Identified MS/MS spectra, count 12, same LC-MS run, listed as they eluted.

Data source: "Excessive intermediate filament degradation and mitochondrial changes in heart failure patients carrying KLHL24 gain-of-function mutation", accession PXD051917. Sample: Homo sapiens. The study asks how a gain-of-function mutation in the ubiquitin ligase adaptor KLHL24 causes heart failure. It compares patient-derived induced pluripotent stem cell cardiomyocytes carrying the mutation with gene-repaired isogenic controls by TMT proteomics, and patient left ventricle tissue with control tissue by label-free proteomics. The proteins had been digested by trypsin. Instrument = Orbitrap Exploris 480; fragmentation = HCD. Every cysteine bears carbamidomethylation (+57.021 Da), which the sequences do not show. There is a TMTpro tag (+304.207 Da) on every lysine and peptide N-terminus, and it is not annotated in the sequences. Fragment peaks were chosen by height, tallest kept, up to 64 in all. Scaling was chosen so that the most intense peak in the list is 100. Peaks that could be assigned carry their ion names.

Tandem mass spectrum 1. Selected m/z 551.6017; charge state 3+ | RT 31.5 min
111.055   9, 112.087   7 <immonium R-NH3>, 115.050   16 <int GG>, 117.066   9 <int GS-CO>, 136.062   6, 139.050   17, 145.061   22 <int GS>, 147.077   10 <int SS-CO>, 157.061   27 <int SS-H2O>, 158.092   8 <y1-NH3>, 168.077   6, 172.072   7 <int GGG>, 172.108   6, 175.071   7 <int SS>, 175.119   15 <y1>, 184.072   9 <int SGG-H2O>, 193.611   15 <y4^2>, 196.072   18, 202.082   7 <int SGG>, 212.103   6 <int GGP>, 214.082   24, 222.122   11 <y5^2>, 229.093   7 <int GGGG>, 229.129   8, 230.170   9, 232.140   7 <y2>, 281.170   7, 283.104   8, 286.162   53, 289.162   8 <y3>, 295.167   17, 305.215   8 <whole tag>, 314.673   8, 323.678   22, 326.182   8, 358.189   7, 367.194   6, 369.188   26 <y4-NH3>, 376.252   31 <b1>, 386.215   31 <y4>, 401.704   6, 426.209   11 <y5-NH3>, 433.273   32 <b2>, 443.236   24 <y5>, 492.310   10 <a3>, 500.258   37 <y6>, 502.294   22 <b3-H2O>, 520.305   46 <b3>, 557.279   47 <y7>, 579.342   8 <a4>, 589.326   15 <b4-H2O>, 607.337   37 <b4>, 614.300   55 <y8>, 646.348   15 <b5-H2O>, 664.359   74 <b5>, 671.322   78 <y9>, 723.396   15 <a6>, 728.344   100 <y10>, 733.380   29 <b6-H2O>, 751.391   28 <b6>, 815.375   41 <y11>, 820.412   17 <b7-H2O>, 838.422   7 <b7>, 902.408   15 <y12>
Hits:
  AGSSGSSSGGGGGGPGGR [99%]
Modified residues: only the fixed ones; Formula: C57[13C]7H106N22[15N]2O27; Calculated monoisotopic mass: 1651.7835 Da; Share of listed intensity explained: 81%; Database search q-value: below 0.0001; From protein: Protein PRRC2A (PRRC2A, P48634)

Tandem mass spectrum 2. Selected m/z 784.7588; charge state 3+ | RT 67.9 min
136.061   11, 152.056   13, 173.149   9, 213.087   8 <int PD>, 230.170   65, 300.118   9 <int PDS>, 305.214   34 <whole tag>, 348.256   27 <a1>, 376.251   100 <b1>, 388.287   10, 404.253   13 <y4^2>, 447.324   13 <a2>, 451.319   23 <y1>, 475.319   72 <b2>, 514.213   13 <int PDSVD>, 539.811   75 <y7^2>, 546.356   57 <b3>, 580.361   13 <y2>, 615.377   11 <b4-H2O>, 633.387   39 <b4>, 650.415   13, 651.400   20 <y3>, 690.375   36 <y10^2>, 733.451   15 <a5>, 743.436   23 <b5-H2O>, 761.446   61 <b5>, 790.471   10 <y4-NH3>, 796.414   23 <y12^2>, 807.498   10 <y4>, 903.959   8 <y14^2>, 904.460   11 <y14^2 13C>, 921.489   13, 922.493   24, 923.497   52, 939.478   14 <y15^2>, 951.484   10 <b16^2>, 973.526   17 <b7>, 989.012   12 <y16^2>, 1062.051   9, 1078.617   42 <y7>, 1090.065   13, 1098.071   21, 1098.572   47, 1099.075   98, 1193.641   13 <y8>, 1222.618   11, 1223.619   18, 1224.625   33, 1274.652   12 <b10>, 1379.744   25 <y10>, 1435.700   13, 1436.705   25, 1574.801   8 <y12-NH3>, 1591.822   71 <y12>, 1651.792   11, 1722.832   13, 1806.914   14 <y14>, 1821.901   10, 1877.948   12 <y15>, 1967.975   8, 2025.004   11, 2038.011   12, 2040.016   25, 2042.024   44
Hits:
  AVASQPDSVDAAERAEK [99%]
Modified residues: only the fixed ones; Formula: C87[13C]14H168N24[15N]4O35; Calculated monoisotopic mass: 2351.2578 Da; Share of listed intensity explained: 61%; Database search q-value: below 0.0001; From protein: 4'-phosphopantetheine phosphatase (PANK4, Q9NVE7)

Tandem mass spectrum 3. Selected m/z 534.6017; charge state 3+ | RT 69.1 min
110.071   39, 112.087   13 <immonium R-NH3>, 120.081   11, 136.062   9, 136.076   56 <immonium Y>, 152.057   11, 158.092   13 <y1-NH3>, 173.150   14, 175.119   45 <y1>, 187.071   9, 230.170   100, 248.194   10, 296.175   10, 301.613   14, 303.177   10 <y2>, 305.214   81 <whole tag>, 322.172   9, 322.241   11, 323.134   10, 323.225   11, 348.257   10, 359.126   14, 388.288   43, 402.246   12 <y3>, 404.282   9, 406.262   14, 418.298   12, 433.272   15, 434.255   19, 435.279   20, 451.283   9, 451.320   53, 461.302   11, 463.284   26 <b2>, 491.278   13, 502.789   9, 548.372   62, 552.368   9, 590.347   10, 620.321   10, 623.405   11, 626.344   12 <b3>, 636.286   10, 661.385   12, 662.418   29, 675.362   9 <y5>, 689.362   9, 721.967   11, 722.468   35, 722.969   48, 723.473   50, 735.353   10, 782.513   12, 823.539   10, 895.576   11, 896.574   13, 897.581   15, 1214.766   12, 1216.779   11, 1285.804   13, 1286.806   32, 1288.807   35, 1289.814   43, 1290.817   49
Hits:
  GTYADDCLVQR [85%]
Modified residues: only the fixed ones; Formula: C61[13C]7H109N17[15N]2O23S; Calculated monoisotopic mass: 1600.7840 Da; Share of listed intensity explained: 20%; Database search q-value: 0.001; From protein: rRNA-processing protein FCF1 homolog (FCF1, Q9Y324)

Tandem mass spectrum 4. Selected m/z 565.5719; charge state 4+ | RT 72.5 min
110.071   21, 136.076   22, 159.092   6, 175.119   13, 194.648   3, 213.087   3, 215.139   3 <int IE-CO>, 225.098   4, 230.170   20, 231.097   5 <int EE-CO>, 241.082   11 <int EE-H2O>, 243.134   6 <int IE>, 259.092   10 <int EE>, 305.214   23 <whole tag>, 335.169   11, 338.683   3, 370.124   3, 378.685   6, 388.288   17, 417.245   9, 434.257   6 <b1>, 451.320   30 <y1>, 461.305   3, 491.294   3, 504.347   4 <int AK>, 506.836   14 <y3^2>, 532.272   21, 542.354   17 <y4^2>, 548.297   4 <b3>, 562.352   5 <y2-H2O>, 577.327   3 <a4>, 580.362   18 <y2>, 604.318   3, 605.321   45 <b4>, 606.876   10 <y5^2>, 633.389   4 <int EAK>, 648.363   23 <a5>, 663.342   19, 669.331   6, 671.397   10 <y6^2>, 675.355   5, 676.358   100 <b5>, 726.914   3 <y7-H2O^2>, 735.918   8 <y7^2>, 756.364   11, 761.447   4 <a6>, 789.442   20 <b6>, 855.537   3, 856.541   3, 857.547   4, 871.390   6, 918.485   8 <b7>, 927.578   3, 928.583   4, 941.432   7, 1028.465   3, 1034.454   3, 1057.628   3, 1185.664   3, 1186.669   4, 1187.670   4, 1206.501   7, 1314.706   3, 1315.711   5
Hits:
  EGGGAIEEEAKEK [99%]
Modified residues: only the fixed ones; Formula: C79[13C]21H166N18[15N]6O33; Calculated monoisotopic mass: 2258.2576 Da; Share of listed intensity explained: 59%; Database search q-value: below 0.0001; From protein: SWI/SNF complex subunit SMARCC2 (SMARCC2, Q8TAQ2)
Looks chimeric with: WGDYDSHDIER/3 at m/z 566.27, with 175.119 is y1, 417.245 is y3, 532.272 is y4, 663.342 is b3, 669.331 is y5, 756.364 is y6, 871.390 is y7, 941.432 is b5, 1028.465 is b6, 1034.454 is y8, 1206.501 is y10

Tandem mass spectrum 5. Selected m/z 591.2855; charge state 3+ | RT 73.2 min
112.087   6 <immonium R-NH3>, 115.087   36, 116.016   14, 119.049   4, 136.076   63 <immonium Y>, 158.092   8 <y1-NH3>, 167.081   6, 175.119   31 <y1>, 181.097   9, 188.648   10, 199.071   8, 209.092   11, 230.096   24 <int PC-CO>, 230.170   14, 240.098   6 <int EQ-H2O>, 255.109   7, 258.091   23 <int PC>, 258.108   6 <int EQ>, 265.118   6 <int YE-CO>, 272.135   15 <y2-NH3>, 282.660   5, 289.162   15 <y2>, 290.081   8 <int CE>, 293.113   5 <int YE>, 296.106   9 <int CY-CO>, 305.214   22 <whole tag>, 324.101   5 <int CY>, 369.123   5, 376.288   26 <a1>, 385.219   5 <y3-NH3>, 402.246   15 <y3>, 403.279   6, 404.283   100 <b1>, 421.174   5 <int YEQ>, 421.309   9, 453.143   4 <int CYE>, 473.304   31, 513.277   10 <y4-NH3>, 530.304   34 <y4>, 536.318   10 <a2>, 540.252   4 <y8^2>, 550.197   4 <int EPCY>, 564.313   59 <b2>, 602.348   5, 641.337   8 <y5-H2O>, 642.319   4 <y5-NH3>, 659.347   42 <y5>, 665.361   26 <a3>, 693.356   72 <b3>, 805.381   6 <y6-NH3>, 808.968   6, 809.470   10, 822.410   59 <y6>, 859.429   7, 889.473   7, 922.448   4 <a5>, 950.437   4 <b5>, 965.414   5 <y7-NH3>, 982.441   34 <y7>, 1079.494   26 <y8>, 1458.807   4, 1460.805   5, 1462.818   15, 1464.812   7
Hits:
  VCEPCYEQLNR [99%]
Modified residues: only the fixed ones; Formula: C68[13C]7H119N19[15N]2O24S2; Calculated monoisotopic mass: 1770.8354 Da; Share of listed intensity explained: 77%; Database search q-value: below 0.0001; From protein: Hepatocyte growth factor-regulated tyrosine kinase substrate (HGS, O14964)

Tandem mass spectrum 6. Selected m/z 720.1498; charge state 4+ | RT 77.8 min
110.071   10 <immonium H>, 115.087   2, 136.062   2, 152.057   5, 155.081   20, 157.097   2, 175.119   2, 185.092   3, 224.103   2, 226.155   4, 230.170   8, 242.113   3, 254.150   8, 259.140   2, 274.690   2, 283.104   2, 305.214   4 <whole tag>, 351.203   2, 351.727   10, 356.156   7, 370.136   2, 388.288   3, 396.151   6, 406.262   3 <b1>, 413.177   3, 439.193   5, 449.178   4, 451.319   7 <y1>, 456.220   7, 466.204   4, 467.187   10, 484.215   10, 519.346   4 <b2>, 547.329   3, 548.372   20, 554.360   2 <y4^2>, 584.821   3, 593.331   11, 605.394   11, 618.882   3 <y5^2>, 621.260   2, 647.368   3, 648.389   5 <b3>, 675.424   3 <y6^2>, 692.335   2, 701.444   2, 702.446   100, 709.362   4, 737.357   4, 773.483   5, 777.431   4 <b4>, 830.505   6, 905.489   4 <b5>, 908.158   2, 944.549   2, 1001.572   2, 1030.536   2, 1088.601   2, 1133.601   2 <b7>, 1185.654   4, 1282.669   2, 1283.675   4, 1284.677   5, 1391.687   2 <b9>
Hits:
  TIEEQLDEEHLESHKK [90%]
Modified residues: only the fixed ones; Formula: C107[13C]21H208N26[15N]6O41; Calculated monoisotopic mass: 2876.5701 Da; Share of listed intensity explained: 13%; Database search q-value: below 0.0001; From protein: PALM2-AKAP2 fusion protein (PALM2AKAP2, Q9Y2D5)

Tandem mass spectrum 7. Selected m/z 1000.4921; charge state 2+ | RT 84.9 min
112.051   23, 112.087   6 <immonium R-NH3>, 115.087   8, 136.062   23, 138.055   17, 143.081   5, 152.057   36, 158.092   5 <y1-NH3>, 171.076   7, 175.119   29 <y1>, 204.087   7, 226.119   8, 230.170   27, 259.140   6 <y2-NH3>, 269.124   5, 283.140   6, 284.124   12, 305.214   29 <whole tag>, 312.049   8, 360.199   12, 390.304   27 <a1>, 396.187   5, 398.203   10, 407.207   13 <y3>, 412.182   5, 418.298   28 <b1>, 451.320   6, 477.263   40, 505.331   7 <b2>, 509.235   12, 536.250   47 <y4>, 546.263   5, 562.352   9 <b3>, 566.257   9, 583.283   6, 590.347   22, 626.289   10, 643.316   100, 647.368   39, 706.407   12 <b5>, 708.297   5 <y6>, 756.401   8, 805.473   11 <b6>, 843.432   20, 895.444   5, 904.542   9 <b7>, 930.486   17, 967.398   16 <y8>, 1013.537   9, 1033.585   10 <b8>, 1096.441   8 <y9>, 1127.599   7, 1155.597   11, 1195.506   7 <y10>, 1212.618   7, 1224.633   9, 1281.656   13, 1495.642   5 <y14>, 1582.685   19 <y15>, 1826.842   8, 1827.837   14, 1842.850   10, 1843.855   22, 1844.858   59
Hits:
  ISGGSVVEMQGDEMTR [99%]
Modified residues: only the fixed ones; Formula: C75[13C]7H139N21[15N]2O30S2; Calculated monoisotopic mass: 1998.9675 Da; Share of listed intensity explained: 31%; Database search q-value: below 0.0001; From protein: Isocitrate dehydrogenase [NADP] cytoplasmic (IDH1, O75874)

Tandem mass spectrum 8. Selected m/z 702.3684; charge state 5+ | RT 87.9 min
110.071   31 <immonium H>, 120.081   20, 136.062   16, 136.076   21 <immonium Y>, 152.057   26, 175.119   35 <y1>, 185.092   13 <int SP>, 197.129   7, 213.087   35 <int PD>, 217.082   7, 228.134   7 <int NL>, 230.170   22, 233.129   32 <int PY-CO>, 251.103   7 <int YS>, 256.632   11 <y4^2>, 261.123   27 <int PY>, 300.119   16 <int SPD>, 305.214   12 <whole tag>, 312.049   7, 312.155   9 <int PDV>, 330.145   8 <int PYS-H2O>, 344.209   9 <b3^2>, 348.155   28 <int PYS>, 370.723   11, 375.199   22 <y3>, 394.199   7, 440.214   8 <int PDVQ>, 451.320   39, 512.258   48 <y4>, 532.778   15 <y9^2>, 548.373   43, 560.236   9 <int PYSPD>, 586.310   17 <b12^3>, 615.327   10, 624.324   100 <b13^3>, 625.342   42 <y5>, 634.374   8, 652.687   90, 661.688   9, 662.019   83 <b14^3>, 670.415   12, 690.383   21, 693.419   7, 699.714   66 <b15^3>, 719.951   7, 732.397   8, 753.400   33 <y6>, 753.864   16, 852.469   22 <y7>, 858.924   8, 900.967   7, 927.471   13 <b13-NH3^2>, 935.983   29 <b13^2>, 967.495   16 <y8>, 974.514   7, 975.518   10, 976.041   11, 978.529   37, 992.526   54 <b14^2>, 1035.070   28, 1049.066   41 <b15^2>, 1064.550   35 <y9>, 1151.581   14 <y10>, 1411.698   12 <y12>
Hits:
  RPEIPTEQSREENLIPYSPDVQIHAER [99%]
Modified residues: only the fixed ones; Formula: C146[13C]7H244N42[15N]2O50; Calculated monoisotopic mass: 3506.8078 Da; Share of listed intensity explained: 66%; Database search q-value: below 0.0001; From protein: ER membrane protein complex subunit 1 (EMC1, Q8N766)

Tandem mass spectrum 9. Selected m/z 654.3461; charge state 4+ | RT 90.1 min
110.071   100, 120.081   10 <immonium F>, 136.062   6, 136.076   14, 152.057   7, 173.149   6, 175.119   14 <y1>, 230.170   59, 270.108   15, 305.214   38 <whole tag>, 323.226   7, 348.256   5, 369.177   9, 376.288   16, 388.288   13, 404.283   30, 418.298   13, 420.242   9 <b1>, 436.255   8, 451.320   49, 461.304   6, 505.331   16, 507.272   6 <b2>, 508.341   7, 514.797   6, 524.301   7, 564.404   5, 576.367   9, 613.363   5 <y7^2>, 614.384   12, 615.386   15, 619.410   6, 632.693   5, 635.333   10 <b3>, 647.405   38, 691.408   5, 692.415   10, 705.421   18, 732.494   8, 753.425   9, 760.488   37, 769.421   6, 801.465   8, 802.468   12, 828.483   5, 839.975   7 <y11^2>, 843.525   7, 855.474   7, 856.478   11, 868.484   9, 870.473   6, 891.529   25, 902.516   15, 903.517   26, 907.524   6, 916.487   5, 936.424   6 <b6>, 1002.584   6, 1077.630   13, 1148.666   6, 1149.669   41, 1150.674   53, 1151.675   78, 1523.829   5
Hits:
  DSQADDPENIKTQELFR [90%]
Modified residues: only the fixed ones; Formula: C100[13C]14H182N26[15N]4O39; Calculated monoisotopic mass: 2613.3532 Da; Share of listed intensity explained: 10%; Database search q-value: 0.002; From protein: Eukaryotic translation initiation factor 4 gamma 3 (EIF4G3, O43432)

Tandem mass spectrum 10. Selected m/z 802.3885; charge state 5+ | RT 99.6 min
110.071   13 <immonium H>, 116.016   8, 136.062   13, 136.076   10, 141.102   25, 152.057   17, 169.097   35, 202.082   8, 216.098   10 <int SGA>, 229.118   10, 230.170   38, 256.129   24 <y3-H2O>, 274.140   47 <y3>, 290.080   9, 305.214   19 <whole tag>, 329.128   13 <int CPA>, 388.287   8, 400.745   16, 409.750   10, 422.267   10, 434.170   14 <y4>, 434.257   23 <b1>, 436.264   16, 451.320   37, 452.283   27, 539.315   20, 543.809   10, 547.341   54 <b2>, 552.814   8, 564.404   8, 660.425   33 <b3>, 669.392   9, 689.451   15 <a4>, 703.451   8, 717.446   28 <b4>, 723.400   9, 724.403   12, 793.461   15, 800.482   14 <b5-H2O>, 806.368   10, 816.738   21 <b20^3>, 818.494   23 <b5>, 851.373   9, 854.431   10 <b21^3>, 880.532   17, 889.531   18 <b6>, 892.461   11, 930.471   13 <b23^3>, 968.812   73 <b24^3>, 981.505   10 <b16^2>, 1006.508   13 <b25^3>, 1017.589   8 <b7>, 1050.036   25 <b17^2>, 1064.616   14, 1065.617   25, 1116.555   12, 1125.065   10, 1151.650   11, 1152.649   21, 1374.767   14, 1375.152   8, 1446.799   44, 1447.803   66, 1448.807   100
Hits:
  EILGTAQSVGCNVDGRHPHDIIDDINSGAVECPAS [90%]
Modified residues: only the fixed ones; Formula: C160[13C]7H268N48[15N]2O60S2; Calculated monoisotopic mass: 4006.9074 Da; Share of listed intensity explained: 40%; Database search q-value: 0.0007; From protein: Large ribosomal subunit protein uL11 (RPL12, P30050)

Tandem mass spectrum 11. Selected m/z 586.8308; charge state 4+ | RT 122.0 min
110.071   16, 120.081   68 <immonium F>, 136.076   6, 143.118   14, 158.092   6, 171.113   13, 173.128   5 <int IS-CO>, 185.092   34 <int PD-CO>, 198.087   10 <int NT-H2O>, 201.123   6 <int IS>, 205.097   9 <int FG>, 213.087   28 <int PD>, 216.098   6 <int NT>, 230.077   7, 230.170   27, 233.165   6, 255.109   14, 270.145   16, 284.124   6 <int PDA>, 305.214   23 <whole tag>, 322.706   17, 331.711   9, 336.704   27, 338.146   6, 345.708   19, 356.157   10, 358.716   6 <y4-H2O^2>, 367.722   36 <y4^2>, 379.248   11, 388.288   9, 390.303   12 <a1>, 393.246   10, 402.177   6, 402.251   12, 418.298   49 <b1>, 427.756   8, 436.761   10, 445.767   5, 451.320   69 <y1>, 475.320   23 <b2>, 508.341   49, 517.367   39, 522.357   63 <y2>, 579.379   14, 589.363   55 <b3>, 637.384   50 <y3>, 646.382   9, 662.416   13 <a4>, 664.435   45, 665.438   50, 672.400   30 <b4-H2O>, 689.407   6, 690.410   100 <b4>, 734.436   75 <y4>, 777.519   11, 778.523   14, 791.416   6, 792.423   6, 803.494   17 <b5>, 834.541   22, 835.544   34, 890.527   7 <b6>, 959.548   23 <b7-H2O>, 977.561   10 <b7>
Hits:
  LGNTISSLFGGGTTPDAK [99%]
Modified residues: only the fixed ones; Formula: C91[13C]14H172N22[15N]4O33; Calculated monoisotopic mass: 2343.2931 Da; Share of listed intensity explained: 59%; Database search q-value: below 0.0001; From protein: Hypoxia up-regulated protein 1 (HYOU1, Q9Y4L1)

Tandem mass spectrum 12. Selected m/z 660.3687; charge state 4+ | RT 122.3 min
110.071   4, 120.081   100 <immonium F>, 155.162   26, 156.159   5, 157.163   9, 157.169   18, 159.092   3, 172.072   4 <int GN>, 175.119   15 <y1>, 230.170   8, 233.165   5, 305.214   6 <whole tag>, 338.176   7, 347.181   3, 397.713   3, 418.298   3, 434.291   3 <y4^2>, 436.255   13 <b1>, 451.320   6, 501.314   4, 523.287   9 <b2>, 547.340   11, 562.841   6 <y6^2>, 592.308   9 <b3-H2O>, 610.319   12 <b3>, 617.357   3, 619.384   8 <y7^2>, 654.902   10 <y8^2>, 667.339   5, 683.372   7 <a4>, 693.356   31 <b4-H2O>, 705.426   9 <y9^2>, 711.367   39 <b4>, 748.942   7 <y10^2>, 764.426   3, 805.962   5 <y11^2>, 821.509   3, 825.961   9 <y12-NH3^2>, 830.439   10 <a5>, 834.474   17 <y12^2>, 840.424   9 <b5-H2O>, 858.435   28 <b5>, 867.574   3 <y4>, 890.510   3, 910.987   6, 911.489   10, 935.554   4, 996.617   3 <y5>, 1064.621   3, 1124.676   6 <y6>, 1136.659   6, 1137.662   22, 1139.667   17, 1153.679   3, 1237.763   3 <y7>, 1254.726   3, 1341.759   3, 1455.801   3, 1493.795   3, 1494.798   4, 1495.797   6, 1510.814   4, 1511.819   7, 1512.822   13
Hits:
  MSSTFIGNSTAIQELFKR [99%]
Modified residues: only the fixed ones; Formula: C105[13C]14H194N26[15N]4O34S; Calculated monoisotopic mass: 2637.4446 Da; Share of listed intensity explained: 60%; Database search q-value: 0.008; From protein: Tubulin beta-3 chain (TUBB3, Q13509)